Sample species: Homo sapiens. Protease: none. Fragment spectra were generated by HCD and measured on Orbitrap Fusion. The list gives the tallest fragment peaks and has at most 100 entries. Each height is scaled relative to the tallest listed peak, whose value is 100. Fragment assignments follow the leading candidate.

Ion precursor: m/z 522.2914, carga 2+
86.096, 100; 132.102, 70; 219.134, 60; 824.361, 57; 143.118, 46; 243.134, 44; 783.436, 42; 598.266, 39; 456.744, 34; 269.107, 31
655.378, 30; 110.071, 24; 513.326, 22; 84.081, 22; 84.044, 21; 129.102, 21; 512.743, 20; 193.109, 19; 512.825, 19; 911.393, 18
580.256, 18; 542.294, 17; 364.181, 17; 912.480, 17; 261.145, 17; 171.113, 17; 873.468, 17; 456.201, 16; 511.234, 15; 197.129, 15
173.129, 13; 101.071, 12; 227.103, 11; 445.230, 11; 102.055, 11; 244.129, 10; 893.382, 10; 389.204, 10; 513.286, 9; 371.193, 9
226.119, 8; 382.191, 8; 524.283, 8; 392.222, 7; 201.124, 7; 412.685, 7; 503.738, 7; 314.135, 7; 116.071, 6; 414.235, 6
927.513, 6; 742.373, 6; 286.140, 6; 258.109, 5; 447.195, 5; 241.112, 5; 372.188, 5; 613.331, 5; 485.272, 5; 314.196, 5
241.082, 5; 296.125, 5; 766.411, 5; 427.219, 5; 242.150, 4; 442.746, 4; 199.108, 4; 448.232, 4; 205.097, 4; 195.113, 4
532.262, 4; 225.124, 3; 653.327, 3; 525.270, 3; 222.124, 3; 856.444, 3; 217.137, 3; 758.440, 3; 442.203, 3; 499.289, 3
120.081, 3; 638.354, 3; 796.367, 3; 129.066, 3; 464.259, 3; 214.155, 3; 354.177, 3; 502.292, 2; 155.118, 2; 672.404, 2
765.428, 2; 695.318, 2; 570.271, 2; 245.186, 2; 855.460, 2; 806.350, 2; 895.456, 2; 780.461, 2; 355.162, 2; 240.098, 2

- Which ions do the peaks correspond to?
  * 84.044 = immonium E-H2O
* 84.081 = immonium K-NH3
* 86.096 = immonium L/I
* 101.071 = immonium Q
* 102.055 = immonium E
* 132.102 = y1
* 143.118 = a2
* 171.113 = b2
* 199.108 = b4-NH3 2+
* 214.155 = int. QI-CO
* 240.098 = int. QE-H2O
* 242.150 = int. QI
* 243.134 = y2-H2O
* 244.129 = int. DK
* 258.109 = int. QE
* 261.145 = y2
* 286.140 = b3
* 371.193 = y3-H2O
* 372.188 = int. DKQ
* 389.204 = y3
* 392.222 = b7 2+
* 414.235 = b4
* 448.232 = b8-NH3 2+
* 456.744 = b8 2+
* 485.272 = y8-NH3 2+
* 502.292 = y4
* 513.286 = prec-H2O 2+
* 524.283 = b5-H2O
* 525.270 = b5-NH3
* 542.294 = b5
* 638.354 = b6-NH3
* 655.378 = b6
* 758.440 = y6
* 765.428 = b7-H2O
* 766.411 = b7-NH3
* 783.436 = b7
* 855.460 = y7-H2O
* 856.444 = y7-NH3
* 873.468 = y7
* 895.456 = b8-NH3
* 912.480 = b8

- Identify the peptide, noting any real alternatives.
  GLDKQIQEL - 99%
Probable second peptide in the scan: HMLESPESL/2 at m/z 521.75, with y2 219.134, b2 269.107, b3 382.191, y4 445.230, b4 511.234, y5 532.262, b5 598.266, b6 695.318, b7 824.361, b8 911.393